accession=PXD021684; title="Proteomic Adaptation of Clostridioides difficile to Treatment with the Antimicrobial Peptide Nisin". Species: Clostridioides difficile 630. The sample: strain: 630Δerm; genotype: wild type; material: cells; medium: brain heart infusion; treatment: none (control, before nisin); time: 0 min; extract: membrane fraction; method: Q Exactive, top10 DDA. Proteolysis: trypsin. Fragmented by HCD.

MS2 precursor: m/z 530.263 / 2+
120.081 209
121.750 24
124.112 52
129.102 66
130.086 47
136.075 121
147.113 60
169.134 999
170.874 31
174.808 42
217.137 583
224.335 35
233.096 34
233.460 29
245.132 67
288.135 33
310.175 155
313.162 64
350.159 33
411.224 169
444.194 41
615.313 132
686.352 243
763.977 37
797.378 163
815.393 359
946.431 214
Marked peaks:
| m/z | ion |
|---|---|
| 147.113 | y1 |
| 310.175 | y2 |
| 411.224 | y3 |
| 615.313 | y5 |
| 686.352 | y6 |
| 815.393 | y7 |
| 946.431 | y8 |
| 245.132 | b2 |
| 129.102 | y1-H2O |
| 130.086 | y1-NH3 |
| 797.378 | y7-H2O |
| 217.137 | a2 |
| 120.081 | F immonium |
| 136.075 | Y immonium |
Leading candidate: LMEAGFTYK
Probability: 0.99
PTMs: none | Bond coverage: 7 of 8 | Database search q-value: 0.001 | Source protein: Stage V sporulation protein B (spoVB, Q180Z7) | Residues: 269-277 | Measured neutral mass: 1058.511 Da